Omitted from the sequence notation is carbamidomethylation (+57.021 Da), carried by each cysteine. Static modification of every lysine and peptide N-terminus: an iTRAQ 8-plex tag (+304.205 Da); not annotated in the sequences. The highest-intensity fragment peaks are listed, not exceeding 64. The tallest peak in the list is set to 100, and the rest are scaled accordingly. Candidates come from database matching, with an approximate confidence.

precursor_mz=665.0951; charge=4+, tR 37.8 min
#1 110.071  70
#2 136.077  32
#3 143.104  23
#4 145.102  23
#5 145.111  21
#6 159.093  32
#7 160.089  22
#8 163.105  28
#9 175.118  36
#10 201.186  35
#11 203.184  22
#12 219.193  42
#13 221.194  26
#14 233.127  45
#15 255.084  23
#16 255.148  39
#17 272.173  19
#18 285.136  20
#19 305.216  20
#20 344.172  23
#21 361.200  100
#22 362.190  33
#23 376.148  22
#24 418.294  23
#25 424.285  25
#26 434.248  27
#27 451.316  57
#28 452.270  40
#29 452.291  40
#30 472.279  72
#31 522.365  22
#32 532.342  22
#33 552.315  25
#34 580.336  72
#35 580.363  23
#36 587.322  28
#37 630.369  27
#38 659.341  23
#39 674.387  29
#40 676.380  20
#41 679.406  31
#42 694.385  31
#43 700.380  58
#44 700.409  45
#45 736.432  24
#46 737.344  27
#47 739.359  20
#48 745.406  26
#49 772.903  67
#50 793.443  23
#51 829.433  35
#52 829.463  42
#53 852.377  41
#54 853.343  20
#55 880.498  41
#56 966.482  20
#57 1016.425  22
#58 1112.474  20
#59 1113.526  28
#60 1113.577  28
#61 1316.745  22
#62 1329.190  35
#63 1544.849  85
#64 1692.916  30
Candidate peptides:
- EATRPPFVNLDFHELDSIPR	confident
Calculated mass: 2656.3916 Da; Error: -15.2 ppm; Explained intensity: 28%; Cleavages seen: 11 of 19; Neutral mass: 2656.351 Da
Marked peaks:
#1 110.071  70 = imm(H)
#2 136.077  32 = ?
#3 143.104  23 = ?
#4 145.102  23 = ?
#5 145.111  21 = ?
#6 159.093  32 = ?
#7 160.089  22 = ?
#8 163.105  28 = ?
#9 175.118  36 = y1
#10 201.186  35 = ?
#11 203.184  22 = ?
#12 219.193  42 = ?
#13 221.194  26 = ?
#14 233.127  45 = ?
#15 255.084  23 = ?
#16 255.148  39 = y2-NH3
#17 272.173  19 = y2
#18 285.136  20 = ?
#19 305.216  20 = whole tag
#20 344.172  23 = ?
#21 361.200  100 = ?
#22 362.190  33 = ?
#23 376.148  22 = ?
#24 418.294  23 = ?
#25 424.285  25 = ?
#26 434.248  27 = b1
#27 451.316  57 = ?
#28 452.270  40 = ?
#29 452.291  40 = ?
#30 472.279  72 = y4
#31 522.365  22 = ?
#32 532.342  22 = ?
#33 552.315  25 = b7(2+)
#34 580.336  72 = ?
#35 580.363  23 = ?
#36 587.322  28 = y5
#37 630.369  27 = ?
#38 659.341  23 = ?
#39 674.387  29 = ?
#40 676.380  20 = ?
#41 679.406  31 = ?
#42 694.385  31 = ?
#43 700.380  58 = ?
#44 700.409  45 = y6
#45 736.432  24 = ?
#46 737.344  27 = ?
#47 739.359  20 = ?
#48 745.406  26 = b4-NH3
#49 772.903  67 = ?
#50 793.443  23 = ?
#51 829.433  35 = y7
#52 829.463  42 = ?
#53 852.377  41 = ?
#54 853.343  20 = ?
#55 880.498  41 = ?
#56 966.482  20 = y8
#57 1016.425  22 = ?
#58 1112.474  20 = ?
#59 1113.526  28 = ?
#60 1113.577  28 = y9
#61 1316.745  22 = b9
#62 1329.190  35 = ?
#63 1544.849  85 = b11
#64 1692.916  30 = ?

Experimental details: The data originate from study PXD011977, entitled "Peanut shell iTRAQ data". The analysed material came from Arachis hypogaea. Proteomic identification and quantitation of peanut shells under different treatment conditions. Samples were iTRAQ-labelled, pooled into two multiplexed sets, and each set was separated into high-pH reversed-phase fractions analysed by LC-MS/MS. Sample details: run type: fraction series; material: shell; extract: high-pH reversed-phase peptide fraction; itraq channels: mixed treatment conditions. Enzymatic digestion was performed using trypsin. Acquisition was done on TripleTOF 5600.